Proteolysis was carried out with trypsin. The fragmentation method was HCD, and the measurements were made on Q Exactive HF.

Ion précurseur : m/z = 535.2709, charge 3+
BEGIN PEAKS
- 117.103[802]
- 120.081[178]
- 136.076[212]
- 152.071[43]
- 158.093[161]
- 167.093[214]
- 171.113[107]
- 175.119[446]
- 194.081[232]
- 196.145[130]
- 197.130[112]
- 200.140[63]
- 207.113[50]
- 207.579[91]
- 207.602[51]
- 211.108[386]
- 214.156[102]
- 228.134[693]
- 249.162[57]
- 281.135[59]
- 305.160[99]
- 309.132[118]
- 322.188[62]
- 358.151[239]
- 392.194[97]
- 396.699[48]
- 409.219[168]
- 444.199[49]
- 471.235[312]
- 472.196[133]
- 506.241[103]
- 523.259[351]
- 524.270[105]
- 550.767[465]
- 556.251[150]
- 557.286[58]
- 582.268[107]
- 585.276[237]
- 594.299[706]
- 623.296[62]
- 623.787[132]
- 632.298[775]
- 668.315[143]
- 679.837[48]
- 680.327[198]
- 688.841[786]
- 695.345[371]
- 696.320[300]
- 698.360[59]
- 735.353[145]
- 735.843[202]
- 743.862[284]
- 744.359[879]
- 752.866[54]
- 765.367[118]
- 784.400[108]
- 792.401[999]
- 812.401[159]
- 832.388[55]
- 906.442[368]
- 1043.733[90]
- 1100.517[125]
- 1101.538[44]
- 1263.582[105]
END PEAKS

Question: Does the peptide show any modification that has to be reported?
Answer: Yes, the peptide is modified: carbamidomethylation on H5.

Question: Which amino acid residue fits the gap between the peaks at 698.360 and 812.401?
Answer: Measured gap 114.041 versus residue mass 114.043: a match to asparagine (N).

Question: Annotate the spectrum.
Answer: y1 +R at 175.119, y2 +F at 322.188, y3 +S at 409.219, y4 +N at 523.259, y5 +A at 594.299, y6 +T at 695.345, y7 +P at 792.401, y7++ at 396.699, y8 +N at 906.442, y9 +H[Carbamidomethyl] at 1100.517, y9++ at 550.767, y10 +Y at 1263.582, y10++ at 632.298, y11++ +I at 688.841, y12++ +Q at 752.866, b2 +VQ at 228.134, b5 +IYH[Carbamidomethyl] at 698.360, b6 +N at 812.401, y1-NH3 at 158.093, y2-NH3 at 305.160, y3-NH3 at 392.194, y4-NH3 at 506.241, y10-H2O++ at 623.296, y10-NH3++ at 623.787, y11-H2O++ at 679.837, y11-NH3++ at 680.327, y12-H2O++ at 743.862, y12-NH3++ at 744.359, b2-NH3 at 211.108, a2 at 200.140, H[Carbamidomethyl]N-CO internal at 281.135, H[Carbamidomethyl]N internal at 309.132, YH[Carbamidomethyl] internal at 358.151, IYH[Carbamidomethyl] internal at 471.235, YH[Carbamidomethyl]N internal at 472.196, IYH[Carbamidomethyl]N internal at 585.276, imm F at 120.081, imm Y at 136.076

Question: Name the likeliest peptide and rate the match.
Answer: VQIYH[Carbamidomethyl]NPTANSFR
Conf.: 0.90

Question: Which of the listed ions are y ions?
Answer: y1, y2, y3, y4, y5, y6, y7, y8, y9, y10, y11 and y12.

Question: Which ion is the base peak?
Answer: That's y7 at m/z 792.401, in other words the last 7 residues (PTANSFR), charge 1+.

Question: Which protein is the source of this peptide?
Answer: Vasodilator-stimulated phosphoprotein (VASP, P50552), residues 36 to 48.